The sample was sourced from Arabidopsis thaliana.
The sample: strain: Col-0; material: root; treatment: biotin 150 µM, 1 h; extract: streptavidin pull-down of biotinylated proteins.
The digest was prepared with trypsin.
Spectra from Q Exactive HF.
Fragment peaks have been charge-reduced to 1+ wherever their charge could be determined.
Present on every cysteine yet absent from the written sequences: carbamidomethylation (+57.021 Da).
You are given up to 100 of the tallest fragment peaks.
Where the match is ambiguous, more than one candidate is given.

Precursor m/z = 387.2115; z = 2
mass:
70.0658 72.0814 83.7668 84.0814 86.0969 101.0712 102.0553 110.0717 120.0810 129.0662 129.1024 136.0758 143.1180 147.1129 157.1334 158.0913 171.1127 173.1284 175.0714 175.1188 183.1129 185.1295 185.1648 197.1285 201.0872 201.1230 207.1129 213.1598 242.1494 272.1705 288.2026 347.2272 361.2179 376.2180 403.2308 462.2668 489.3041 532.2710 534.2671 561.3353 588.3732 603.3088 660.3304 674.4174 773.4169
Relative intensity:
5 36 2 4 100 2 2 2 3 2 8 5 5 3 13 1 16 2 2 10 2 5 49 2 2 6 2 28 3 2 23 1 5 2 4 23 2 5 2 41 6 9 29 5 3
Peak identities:
175.1188	y1
288.2026	y2
403.2308	y3
532.2710	y4
603.3088	y5
660.3304	y6
171.1127	b2
242.1494	b3
158.0913	y1-NH3
143.1180	a2
773.4169	prec
101.0712	internal GA-CO
129.0662	internal GA
201.0872	internal AE
86.0969	immonium L/I
102.0553	immonium E
Ranking: {"LGAEDLR": "secure"}
Formula: C32H56N10O12
Intensity explained: 45%
Cleavages seen: 6 of 6
Precursor neutral mass: 772.408 Da